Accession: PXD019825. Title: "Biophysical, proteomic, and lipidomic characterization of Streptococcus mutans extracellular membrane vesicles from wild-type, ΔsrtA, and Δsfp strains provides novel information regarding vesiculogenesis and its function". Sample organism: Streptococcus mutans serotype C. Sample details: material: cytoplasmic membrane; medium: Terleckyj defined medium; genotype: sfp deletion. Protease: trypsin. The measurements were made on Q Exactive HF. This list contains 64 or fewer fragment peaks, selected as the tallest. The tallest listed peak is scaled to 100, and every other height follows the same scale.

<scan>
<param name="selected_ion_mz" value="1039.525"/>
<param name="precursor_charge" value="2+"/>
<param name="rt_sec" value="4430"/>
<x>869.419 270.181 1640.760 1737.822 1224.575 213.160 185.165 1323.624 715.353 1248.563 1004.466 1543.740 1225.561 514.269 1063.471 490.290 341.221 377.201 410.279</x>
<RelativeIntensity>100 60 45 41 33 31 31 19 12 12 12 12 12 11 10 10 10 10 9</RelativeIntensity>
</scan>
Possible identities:
#1 LVGAPPGYVGYEEAGQLTEK | high, 90%
Formula: C94H144N22O31
Share of listed intensity explained: 86%
Bond coverage: 9 of 19
Taxon: Streptococcus mutans
Matched peaks:
a2: 185.17
b2: 213.16
b3: 270.18
b4: 341.22
y3: 377.20
y4: 490.29
internal PPGYV: 514.27
y16++: 869.42
y11: 1224.58
y12: 1323.62
y14: 1543.74
y15: 1640.76
y16: 1737.82